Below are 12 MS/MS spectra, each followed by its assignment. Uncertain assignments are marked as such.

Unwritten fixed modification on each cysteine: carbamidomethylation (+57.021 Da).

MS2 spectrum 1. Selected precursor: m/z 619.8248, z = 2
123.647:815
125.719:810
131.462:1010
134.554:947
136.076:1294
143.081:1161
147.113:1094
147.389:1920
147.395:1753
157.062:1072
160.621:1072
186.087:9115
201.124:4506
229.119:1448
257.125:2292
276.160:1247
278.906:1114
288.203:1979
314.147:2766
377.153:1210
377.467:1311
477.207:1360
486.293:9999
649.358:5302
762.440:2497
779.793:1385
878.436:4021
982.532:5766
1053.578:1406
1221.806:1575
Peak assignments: {"147.113": "y1", "276.160": "y2", "486.293": "y4", "649.358": "y5", "762.440": "y6", "982.532": "y8", "1053.578": "y9", "186.087": "b2", "257.125": "b3", "314.147": "b4", "477.207": "b5", "143.081": "int(AA)", "136.076": "imm Y"}
Peptide: [Carbamyl]-AAAGYLYPLEK
Confidence: 90%
Modifications: carbamylation on the N-terminus
Calculated monoisotopic mass: 1237.6343 Da
Precursor error: +0.6 ppm
Cleavages seen: 8 of 10

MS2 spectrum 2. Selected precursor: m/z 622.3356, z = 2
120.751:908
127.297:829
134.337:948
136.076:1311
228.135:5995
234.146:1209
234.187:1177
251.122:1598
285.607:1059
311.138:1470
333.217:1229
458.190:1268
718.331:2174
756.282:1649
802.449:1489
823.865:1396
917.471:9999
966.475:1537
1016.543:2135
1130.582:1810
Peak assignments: {"234.146": "y2", "333.217": "y3", "802.449": "y7", "917.471": "y8", "1016.543": "y9", "1130.582": "y10", "228.135": "b2"}
Peptide: INVN[Deamidated]NQNIVSK
Confidence: 90%
Modifications: deamidation on N4
Calculated monoisotopic mass: 1242.6568 Da
Precursor error: -0.1 ppm
Cleavages seen: 6 of 10

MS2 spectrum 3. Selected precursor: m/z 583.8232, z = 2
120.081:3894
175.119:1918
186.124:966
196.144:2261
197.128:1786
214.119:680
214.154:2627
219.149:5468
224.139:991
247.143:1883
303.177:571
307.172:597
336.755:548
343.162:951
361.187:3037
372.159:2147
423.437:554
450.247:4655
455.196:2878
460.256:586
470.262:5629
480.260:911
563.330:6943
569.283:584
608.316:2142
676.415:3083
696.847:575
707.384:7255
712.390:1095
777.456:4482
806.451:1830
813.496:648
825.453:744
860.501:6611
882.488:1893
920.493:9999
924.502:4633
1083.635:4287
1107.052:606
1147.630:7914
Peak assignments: {"175.119": "y1", "303.177": "y2", "450.247": "y3", "563.330": "y4", "676.415": "y5", "777.456": "y6", "924.502": "y7", "860.501": "y7-64", "224.139": "b2-18", "372.159": "b3-17", "214.154": "a2", "361.187": "a3", "120.081": "imm F"}
Peptide: QIM[Oxidation]TLLFQR picked at isotope +1
Confidence: 99%
Modifications: oxidation on M3
Calculated monoisotopic mass: 1164.6325 Da
Cleavages seen: 7 of 8
Probable co-eluting peptide: FVNVVQTFGR, 2+, precursor 583.82. Ions: b2 247.143, b4 460.256, y4 480.260, y5 608.316, y6 707.384, y7 806.451, y8 920.493

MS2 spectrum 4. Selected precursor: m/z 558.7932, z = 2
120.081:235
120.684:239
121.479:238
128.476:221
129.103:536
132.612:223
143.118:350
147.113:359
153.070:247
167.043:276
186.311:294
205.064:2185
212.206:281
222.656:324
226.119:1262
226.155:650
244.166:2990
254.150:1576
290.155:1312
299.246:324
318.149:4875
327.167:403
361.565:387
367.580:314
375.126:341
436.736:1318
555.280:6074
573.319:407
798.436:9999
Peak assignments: {"147.113": "y1", "244.166": "y2", "573.319": "y5", "798.436": "y7", "205.064": "b2", "318.149": "b3", "129.103": "y1-18", "226.155": "y2-18", "254.150": "b3-64", "290.155": "a3", "226.119": "int(PQ)", "327.167": "int(PQT)", "555.280": "int(PQTLD)"}
Peptide: M[Oxidation]GIPQTLDPK picked at isotope +1
Confidence: 99%
Modifications: oxidation on M1
Calculated monoisotopic mass: 1114.5692 Da
Cleavages seen: 5 of 9

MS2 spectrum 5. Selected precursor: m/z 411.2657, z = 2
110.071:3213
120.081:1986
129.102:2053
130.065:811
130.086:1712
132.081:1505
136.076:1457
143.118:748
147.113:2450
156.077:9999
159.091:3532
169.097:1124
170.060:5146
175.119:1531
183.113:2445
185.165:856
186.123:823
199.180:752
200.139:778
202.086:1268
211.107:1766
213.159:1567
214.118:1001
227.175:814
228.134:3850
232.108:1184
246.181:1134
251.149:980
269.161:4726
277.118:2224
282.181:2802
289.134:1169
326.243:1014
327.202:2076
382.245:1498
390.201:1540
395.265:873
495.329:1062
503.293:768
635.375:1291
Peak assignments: {"156.077": "y1", "269.161": "y2", "382.245": "y3", "495.329": "y4", "228.134": "b2", "327.202": "b3", "251.149": "y2-18", "211.107": "b2-17", "200.139": "a2", "326.243": "int(VLI)", "110.071": "imm H"}
Peptide: LNVLILH
Confidence: 98%
Modifications: none
Calculated monoisotopic mass: 820.5171 Da
Precursor error: -0.3 ppm
Cleavages seen: 5 of 6

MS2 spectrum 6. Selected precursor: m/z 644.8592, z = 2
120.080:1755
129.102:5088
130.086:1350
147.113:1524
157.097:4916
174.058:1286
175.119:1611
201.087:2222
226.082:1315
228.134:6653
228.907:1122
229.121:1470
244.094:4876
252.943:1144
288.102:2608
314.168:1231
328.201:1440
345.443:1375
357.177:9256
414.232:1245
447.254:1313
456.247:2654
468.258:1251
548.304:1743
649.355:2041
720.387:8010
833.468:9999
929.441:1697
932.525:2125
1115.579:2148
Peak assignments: {"147.113": "y1", "447.254": "y4", "548.304": "y5", "649.355": "y6", "720.387": "y7", "833.468": "y8", "157.097": "b1", "228.134": "b2", "357.177": "b3", "456.247": "b4", "130.086": "y1-17", "129.102": "a1", "201.087": "int(AE)"}
Peptide: [Carbamyl]-IAEVIATTTQAK
Confidence: 90%
Modifications: carbamylation on the N-terminus
Calculated monoisotopic mass: 1287.7034 Da
Precursor error: +0.3 ppm
Cleavages seen: 9 of 11

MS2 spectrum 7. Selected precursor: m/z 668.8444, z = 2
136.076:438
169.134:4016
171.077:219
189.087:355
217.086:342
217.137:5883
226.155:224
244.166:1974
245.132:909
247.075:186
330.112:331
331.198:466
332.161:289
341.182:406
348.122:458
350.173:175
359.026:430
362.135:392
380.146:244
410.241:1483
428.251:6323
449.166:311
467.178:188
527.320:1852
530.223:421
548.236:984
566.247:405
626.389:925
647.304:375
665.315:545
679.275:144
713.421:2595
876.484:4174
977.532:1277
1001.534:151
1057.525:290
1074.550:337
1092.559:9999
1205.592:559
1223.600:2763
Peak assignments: {"244.166": "y2", "331.198": "y3", "428.251": "y4", "527.320": "y5", "626.389": "y6", "713.421": "y7", "876.484": "y8", "977.532": "y9", "1092.559": "y10", "1223.600": "y11", "245.132": "b2", "226.155": "y2-18", "410.241": "y4-18", "1074.550": "y10-18", "1205.592": "y11-18", "217.137": "a2", "332.161": "a3", "247.075": "int(MN[Deamidated])", "330.112": "int(MN[Deamidated]T-18)", "348.122": "int(MN[Deamidated]T)", "350.173": "int(YSV)", "362.135": "int(N[Deamidated]TY-18)", "380.146": "int(N[Deamidated]TY)", "467.178": "int(N[Deamidated]TYS)", "136.076": "imm Y"}
Peptide: IMN[Deamidated]TYSVVPSPK
Confidence: 99%
Modifications: deamidation on N3
Calculated monoisotopic mass: 1335.6744 Da
Precursor error: -0.1 ppm
Cleavages seen: 10 of 11

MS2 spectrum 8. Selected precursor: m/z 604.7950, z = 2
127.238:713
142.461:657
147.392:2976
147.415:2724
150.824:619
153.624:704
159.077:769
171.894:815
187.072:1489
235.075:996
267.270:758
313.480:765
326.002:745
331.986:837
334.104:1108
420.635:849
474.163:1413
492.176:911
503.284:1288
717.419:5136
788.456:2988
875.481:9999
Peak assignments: {"503.284": "y5", "717.419": "y7", "788.456": "y8", "875.481": "y9", "187.072": "b2", "334.104": "b3", "492.176": "b5", "474.163": "b5-18", "159.077": "a2", "235.075": "int(M[Oxidation]S)"}
Peptide: N[Deamidated]AM[Oxidation]SAITTGPTK
Confidence: 90%
Modifications: deamidation on N1 and oxidation on M3
Calculated monoisotopic mass: 1207.5755 Da
Precursor error: -0.0 ppm
Cleavages seen: 5 of 11

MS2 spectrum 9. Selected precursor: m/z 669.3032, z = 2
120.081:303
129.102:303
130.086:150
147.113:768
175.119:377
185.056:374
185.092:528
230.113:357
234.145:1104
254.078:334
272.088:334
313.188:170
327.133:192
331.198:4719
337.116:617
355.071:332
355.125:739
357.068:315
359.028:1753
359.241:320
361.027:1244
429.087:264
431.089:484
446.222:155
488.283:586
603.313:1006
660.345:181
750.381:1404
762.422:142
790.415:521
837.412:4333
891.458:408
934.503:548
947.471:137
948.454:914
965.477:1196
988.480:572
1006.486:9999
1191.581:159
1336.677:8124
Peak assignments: {"175.119": "y1", "359.241": "y3", "488.283": "y4", "603.313": "y5", "750.381": "y6", "837.412": "y7", "965.477": "y8", "185.056": "b2", "272.088": "b3", "947.471": "y8-18", "948.454": "y8-17", "254.078": "b3-18", "355.125": "b4-18", "120.081": "imm F"}
Peptide: SN[Ammonia-loss]STQSFDEALR
Confidence: 70%

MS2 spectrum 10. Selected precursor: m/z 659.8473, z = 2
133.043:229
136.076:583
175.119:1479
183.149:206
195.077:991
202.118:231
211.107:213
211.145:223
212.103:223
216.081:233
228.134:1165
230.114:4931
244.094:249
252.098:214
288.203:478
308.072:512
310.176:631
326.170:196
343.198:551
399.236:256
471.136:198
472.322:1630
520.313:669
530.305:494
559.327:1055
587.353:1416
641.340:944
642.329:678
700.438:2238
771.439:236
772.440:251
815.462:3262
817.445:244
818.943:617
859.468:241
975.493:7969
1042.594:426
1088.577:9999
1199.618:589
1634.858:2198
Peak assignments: {"175.119": "y1", "288.203": "y2", "472.322": "y4", "587.353": "y5", "700.438": "y6", "815.462": "y7", "975.493": "y8", "1088.577": "y9", "230.114": "b2", "343.198": "b3", "1199.618": "y10-17", "212.103": "b2-18", "326.170": "b3-17", "202.118": "a2", "133.043": "imm C(cam)"}
Peptide: TQLCDIDALLR picked at isotope +1
Confidence: 99%
Modifications: only the fixed ones
Calculated monoisotopic mass: 1316.6758 Da
Cleavages seen: 8 of 10

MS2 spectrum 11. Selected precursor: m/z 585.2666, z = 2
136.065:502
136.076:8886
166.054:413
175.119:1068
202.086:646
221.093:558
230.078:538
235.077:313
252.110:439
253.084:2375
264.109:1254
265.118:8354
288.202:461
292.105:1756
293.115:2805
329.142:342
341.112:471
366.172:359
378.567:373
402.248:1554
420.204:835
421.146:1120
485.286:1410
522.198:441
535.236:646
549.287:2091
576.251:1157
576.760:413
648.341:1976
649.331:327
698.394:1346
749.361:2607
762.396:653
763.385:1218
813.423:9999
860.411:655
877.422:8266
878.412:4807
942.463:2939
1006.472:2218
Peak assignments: {"175.119": "y1", "288.202": "y2", "402.248": "y3", "549.287": "y4", "762.396": "y6", "877.422": "y7", "1006.472": "y8", "293.115": "b2", "485.286": "y4-64", "698.394": "y6-64", "813.423": "y7-64", "942.463": "y8-64", "265.118": "a2", "576.760": "parent-17(2+)", "230.078": "int(N[Deamidated]N)", "136.076": "imm Y"}
Peptide: YEN[Deamidated]NVM[Oxidation]NIR
Confidence: 50%
Next best: YENN[Deamidated]VM[Oxidation]NIR (45%)

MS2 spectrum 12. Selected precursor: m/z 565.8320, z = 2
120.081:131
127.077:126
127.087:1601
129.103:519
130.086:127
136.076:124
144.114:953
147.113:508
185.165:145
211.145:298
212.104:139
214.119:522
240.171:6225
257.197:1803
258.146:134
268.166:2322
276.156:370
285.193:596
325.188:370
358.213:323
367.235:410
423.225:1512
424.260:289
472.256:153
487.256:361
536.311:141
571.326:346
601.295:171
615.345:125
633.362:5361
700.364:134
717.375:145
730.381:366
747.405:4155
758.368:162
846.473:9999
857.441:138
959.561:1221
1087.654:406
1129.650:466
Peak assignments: {"147.113": "y1", "276.156": "y2", "423.225": "y3", "536.311": "y4", "633.362": "y5", "747.405": "y6", "846.473": "y7", "959.561": "y8", "285.193": "b2", "129.103": "y1-18", "130.086": "y1-17", "258.146": "y2-18", "615.345": "y5-18", "730.381": "y6-17", "268.166": "b2-17", "367.235": "b3-17", "144.114": "a1", "257.197": "a2", "211.145": "int(PL)", "212.104": "int(NP)", "214.119": "int(VN)", "325.188": "int(NPL)", "358.213": "int(PLF)", "424.260": "int(IVNP)", "472.256": "int(NPLF)", "487.256": "int(PLFE)", "120.081": "imm F"}
Peptide: [Carbamyl]-KIVNPLFEK
Confidence: 90%
Modifications: carbamylation on the N-terminus
Calculated monoisotopic mass: 1129.6495 Da
Precursor error: -0.1 ppm
Cleavages seen: 8 of 8

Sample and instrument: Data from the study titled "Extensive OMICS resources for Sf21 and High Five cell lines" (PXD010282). Organisms in this study: Spodoptera frugiperda and Trichoplusia ni. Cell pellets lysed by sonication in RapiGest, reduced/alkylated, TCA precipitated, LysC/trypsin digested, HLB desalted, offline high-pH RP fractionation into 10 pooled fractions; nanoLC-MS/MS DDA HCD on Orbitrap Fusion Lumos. The digestion used trypsin. Fragment m/z values are singly charged equivalents where a charge could be assigned, and as recorded otherwise.